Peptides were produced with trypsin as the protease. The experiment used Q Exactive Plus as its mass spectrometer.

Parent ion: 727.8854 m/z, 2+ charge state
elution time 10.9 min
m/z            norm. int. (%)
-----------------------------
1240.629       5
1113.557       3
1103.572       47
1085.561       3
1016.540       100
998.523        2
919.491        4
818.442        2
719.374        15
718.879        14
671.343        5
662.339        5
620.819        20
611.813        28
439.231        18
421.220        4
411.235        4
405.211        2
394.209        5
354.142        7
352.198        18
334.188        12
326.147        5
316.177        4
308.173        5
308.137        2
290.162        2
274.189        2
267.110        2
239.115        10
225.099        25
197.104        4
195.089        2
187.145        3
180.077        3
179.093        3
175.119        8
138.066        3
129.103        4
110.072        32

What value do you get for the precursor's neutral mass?
Neutral mass: 1453.756 Da; formula: (m/z − 1.00728) × 2.

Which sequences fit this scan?
ITHSPTVSQVTER
Match confidence: high

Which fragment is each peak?
110.07 is H immonium; 175.12 is y1; 187.15 is a2; 197.10 is internal HS-CO; 225.10 is internal HS; 239.12 is internal TH; 308.14 is internal THS-H2O; 326.15 is internal THS; 334.19 is b3-H2O; 352.20 is b3; 405.21 is y3; 411.24 is a4; 421.22 is b4-H2O; 439.23 is b4; 611.81 is y11-H2O^2+; 620.82 is y11^2+; 662.34 is y12-H2O^2+; 671.34 is y12^2+; 718.88 is prec-H2O^2+; 719.37 is y6; 818.44 is y7; 919.49 is y8; 998.52 is y9-H2O; 1016.54 is y9; 1085.56 is y10-H2O; 1103.57 is y10; 1240.63 is y11

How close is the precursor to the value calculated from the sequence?
m/z calculated: 727.8835. Resulting error: +2.6 ppm.

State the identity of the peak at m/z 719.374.
m/z 719.374 corresponds to y6, i.e. the last 6 residues (SQVTER), charge 1+.

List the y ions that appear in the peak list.
y1, y3, y6, y7, y8, y9, y10, y11 and y12.

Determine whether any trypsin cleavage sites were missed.
Missed cleavages: none.